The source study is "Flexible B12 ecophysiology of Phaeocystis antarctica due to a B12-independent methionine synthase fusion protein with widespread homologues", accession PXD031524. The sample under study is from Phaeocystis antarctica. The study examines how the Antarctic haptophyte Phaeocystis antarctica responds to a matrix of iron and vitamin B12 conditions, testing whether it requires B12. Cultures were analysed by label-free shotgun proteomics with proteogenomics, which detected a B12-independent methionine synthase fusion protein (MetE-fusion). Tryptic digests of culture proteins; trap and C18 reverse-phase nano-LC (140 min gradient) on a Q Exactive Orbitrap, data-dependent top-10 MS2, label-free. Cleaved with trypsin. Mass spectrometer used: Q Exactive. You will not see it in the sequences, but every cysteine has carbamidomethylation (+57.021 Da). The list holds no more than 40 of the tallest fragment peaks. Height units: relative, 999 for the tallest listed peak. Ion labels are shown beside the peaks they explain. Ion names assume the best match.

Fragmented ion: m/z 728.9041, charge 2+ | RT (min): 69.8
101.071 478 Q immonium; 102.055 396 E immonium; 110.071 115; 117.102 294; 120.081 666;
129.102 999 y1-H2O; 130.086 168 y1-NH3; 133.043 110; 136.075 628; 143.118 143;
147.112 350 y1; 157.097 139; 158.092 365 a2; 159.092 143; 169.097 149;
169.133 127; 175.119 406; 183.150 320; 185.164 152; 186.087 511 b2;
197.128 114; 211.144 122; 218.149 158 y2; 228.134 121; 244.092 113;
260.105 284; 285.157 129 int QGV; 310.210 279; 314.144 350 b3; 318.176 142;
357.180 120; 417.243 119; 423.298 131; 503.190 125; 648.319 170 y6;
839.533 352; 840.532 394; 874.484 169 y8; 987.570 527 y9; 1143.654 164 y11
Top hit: NAQGVILIAETEAK
Reliability: 0.99
Next best: none close
PTMs: none; Calculated mass: 1455.7933 Da; Mass error: +0.2 ppm; Explained intensity: 46%; Bond coverage: 7 of 13; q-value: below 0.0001; Measured neutral mass: 1455.794 Da; Order not fixed by the main ion series: N1-A2, G4-V5, A9-E12